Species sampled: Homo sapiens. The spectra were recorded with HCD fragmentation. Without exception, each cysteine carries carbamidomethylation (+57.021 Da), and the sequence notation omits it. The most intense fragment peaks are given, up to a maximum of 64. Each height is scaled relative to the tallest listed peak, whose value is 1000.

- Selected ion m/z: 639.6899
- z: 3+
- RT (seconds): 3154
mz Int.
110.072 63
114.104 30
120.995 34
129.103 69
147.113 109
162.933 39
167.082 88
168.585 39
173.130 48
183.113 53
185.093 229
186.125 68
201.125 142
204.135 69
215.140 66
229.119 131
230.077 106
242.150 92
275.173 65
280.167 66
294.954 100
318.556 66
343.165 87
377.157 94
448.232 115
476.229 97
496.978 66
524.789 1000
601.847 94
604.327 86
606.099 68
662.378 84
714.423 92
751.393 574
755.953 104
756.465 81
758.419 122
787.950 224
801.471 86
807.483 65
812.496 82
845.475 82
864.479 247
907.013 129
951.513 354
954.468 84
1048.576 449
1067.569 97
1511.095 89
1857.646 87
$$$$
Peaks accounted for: 147.11 (y1 +K) | 275.17 (y2 +Q) | 604.33 (y5 +ESL) | 751.39 (y6 +F) | 864.48 (y7 +I) | 951.51 (y8 +S) | 1048.58 (y9 +P) | 524.79 (y9 2+) | 129.10 (y1-H2O) | 167.08 (int(PS-H2O)) | 173.13 (int(SI-CO)) | 183.11 (int(SI-H2O)) | 185.09 (int(PS)) | 201.13 (int(SI)) | 229.12 (int(LD)) | 242.15 (int(QL))
Possible peptides:
#1 [Acetyl]-TKQLKLDPSIFESLQK (0.85)
PTMs: acetylation on the N-terminus
Calculated monoisotopic mass: 1916.0619 Da
Matched intensity: 57%
Cleavages seen: 7 of 15
Protein: RuvB-like 1 (RUVBL1, Q9Y265)
Residues: 167-182